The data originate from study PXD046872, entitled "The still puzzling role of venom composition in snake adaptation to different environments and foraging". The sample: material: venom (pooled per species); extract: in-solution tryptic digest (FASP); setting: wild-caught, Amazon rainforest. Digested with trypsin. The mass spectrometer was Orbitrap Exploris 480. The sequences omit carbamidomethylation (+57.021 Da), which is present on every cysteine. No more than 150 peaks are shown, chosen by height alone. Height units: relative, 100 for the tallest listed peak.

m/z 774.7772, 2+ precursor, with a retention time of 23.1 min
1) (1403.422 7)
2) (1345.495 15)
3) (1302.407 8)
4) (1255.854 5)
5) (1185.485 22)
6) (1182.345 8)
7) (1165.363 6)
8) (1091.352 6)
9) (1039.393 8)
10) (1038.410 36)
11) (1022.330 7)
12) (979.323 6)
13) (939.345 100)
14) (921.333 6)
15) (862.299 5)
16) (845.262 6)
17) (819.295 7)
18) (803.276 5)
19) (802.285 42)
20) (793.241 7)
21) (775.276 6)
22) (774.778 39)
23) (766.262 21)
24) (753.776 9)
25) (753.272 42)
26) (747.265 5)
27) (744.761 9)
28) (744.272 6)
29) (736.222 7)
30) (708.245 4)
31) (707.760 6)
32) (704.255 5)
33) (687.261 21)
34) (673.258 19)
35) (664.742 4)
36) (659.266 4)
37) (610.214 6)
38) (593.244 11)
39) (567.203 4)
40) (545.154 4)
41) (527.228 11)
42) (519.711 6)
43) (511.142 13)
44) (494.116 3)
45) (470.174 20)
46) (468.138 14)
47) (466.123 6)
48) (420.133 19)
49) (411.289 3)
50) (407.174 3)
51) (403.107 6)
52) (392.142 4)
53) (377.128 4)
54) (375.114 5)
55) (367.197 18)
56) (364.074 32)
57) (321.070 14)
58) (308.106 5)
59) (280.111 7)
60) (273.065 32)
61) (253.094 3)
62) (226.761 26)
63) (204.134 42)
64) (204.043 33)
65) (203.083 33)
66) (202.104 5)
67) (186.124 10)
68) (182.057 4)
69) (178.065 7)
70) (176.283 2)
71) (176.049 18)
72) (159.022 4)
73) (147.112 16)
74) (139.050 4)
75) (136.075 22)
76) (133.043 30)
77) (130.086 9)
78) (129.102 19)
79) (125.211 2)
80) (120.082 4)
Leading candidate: (carb)-CCFVHDCCYGK 90%
Modified residues: carbamylation on the N-terminus
Calculated mass: 1547.5414 Da
Precursor mass error: -1.0 ppm
Share of listed intensity explained: 67%
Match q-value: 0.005
Marked peaks:
120.082: Imm-F
129.102: y1-H2O
130.086: y1-NH3
133.043: Imm-C(cam)
136.075: Imm-Y
147.112: y1
176.049: a1
186.124: y2-H2O
204.043: b1
204.134: y2
253.094: internal HD
280.111: internal CF-CO
308.106: internal CF
321.070: internal CC
364.074: b2
367.197: y3
407.174: internal CFV
470.174: y7 2+
511.142: b3
519.711: y8 2+
527.228: y4
593.244: y9 2+
610.214: b4
664.742: y10-NH3 2+
673.258: y10 2+
687.261: y5
747.265: b5
766.262: prec-NH3 2+
774.778: prec 2+
775.276: prec 2+ isotope
802.285: y6
862.299: b6
921.333: y7-H2O
939.345: y7
1022.330: b7
1038.410: y8
1182.345: b8
1185.485: y9
1345.495: y10